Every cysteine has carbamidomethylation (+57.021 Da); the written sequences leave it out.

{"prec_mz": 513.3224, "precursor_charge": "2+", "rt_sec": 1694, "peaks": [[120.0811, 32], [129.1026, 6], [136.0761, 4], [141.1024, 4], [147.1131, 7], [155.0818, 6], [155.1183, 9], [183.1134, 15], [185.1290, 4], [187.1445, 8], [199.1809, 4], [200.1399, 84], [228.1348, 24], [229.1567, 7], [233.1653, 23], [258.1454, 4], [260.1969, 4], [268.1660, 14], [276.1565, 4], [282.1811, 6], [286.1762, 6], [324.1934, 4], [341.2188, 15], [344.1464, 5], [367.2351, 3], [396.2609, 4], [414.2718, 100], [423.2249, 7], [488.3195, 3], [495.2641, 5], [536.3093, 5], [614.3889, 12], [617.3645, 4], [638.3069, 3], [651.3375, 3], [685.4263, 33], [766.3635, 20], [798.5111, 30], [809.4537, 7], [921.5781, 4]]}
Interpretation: NLLATVPGLK
Match confidence: 99%
Modifications: none; Molecular formula: C47H84N12O13; Error: +2.1 ppm; Bonds covered: 6 of 9; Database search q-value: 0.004; Neutral mass: 1024.630 Da; Specificity: one end was not made by the enzyme
Assignments: 129.1026 = y1-H2O, 147.1131 = y1, 155.0818 = int PG, 185.1290 = int LA, 200.1399 = a2, 228.1348 = b2, 260.1969 = y2, 268.1660 = int PGL, 286.1762 = int LAT, 324.1934 = b3-NH3, 341.2188 = b3, 367.2351 = int VPGL, 396.2609 = y4-H2O, 414.2718 = y4, 614.3889 = y6, 685.4263 = y7, 798.5111 = y8

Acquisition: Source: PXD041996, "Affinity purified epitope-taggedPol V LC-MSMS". Origin (species): Arabidopsis thaliana. Experimental condition: strain: T87 cell line; material: cultured cells; genotype: stably expressing 3xFLAG-10xHis-NRPE1 and GFP; extract: anti-FLAG affinity purified Pol V complex; medium: JPL3 medium. The proteins had been digested by trypsin. MS2 spectra: HCD, acquired on Q Exactive.